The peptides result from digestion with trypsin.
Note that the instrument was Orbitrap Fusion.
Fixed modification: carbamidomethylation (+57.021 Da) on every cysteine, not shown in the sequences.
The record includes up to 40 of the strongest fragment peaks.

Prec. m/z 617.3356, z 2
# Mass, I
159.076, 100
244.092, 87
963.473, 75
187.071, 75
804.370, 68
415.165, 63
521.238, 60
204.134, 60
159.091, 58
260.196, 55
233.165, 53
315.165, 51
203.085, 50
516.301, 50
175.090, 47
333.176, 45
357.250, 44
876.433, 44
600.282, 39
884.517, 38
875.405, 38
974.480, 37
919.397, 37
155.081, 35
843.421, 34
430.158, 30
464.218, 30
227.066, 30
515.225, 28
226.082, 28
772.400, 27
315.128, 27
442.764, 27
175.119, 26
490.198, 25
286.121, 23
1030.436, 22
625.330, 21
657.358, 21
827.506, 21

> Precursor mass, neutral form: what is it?
A neutral mass of 1232.657 Da follows from (m/z − 1.00728) × 2.

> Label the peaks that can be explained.
a2: 175.09
b2: 203.09
y2: 260.20
y8²⁺: 442.76
y9²⁺: 516.30
y7: 827.51
b8: 875.41
y8: 884.52
b9: 974.48

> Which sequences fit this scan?
MAFGPKDQVLK (prob. 0.99)
Looks chimeric with: GEQDWPGMEGK, charge 2, m/z 617.26; its peaks: b2 187.07, y2 204.13, b3 315.13, y3 333.18, b4 430.16, y4 464.22, y5 521.24, y7 804.37, y8 919.40